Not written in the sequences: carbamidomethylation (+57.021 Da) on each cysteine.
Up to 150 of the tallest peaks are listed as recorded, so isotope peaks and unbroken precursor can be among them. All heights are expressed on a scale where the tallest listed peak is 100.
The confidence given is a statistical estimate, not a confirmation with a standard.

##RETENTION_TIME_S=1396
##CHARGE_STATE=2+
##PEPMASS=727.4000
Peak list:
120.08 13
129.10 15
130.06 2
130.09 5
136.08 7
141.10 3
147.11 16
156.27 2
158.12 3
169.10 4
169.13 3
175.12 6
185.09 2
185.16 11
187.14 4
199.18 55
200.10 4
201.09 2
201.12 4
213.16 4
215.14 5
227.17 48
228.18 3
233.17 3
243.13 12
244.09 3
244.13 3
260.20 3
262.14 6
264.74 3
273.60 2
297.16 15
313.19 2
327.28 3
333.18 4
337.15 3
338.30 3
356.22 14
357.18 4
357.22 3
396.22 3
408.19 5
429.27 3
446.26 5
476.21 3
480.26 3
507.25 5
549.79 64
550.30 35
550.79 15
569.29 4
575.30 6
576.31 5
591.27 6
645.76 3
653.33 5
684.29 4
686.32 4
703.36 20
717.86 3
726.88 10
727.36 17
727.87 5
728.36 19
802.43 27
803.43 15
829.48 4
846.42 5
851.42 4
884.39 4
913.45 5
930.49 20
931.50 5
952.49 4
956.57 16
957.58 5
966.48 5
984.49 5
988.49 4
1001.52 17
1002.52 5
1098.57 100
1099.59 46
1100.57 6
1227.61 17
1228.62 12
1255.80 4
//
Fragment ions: 129.10 is y1-H2O; 130.09 is y1-NH3; 141.10 is PA-CO internal; 147.11 is y1; 169.10 is PA internal; 199.18 is a2; 200.10 is AQ internal; 215.14 is LE-CO internal; 227.17 is b2; 228.18 is b2+i; 243.13 is LE internal; 244.13 is y2-H2O; 262.14 is y2; 297.16 is PAQ internal; 333.18 is y3; 356.22 is b3; 357.18 is VQQ[+0.9840] internal; 357.22 is b3+i; 396.22 is PAQV internal; 446.26 is y4; 549.79 is y10²⁺; 550.30 is y10²⁺+i; 550.79 is y10²⁺+2i; 575.30 is y5; 653.33 is PAQVQQ[+0.9840] internal; 703.36 is y6; 802.43 is y7; 803.43 is y7+i; 913.45 is y8-NH3; 930.49 is y8; 931.50 is y8+i; 984.49 is y9-NH3; 1001.52 is y9; 1002.52 is y9+i; 1098.57 is y10; 1099.59 is y10+i; 1227.61 is y11; 1228.62 is y11+i
Sequence: LLEPAQVQQ[+0.9840]LADK
Certainty: good, 95%
Mods: deamidation on Q9
Matched intensity: 72%
Species: Homo sapiens
Observed mass: 1452.785 Da

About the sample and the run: Sample organism: Homo sapiens. Recorded for this sample: run type: fraction series; strain: HEK293; material: cells; fraction: 08. Protease used: trypsin. Fragmentation was done with HCD.